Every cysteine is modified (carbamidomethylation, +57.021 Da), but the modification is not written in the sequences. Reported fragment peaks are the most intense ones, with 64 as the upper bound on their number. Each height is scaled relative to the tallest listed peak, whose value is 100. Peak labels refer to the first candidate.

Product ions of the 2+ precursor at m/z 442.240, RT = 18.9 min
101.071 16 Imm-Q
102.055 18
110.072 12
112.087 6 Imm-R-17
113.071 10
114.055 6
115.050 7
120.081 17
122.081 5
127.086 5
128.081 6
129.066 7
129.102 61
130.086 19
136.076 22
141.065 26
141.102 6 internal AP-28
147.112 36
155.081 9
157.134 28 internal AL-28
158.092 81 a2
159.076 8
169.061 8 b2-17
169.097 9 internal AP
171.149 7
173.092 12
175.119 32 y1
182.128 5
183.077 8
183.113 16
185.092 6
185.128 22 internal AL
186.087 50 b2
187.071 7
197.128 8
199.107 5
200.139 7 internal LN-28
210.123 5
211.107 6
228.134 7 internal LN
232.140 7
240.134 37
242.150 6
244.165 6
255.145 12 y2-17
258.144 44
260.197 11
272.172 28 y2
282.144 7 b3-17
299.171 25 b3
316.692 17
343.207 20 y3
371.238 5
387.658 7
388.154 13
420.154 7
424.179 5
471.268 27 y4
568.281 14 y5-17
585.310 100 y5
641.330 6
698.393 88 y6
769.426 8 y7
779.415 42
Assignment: NALNQAPR
Conf.: 99%
Formula: C36H62N14O12 | Calculated monoisotopic mass: 882.4672 Da | Matched intensity: 51% | Cleavages seen: 7 of 7 | Protein match: FAD synthase (AXG93_154s1920, A0A176VID3) | Residues the ladder does not order: none

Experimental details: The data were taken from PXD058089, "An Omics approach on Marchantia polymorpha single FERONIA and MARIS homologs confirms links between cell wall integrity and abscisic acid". The sample under study is from Marchantia polymorpha. Sample conditions: run type: fraction series; material: thallus with rhizoids; pooled conditions: Tak-1, Tak-2, Mpfer-1, Mpmri-1; extract: strong cation exchange fractionation; fraction: SCX fraction 6. Digestion protease: trypsin. The spectra come from Q Exactive Plus, and fragmentation was by HCD.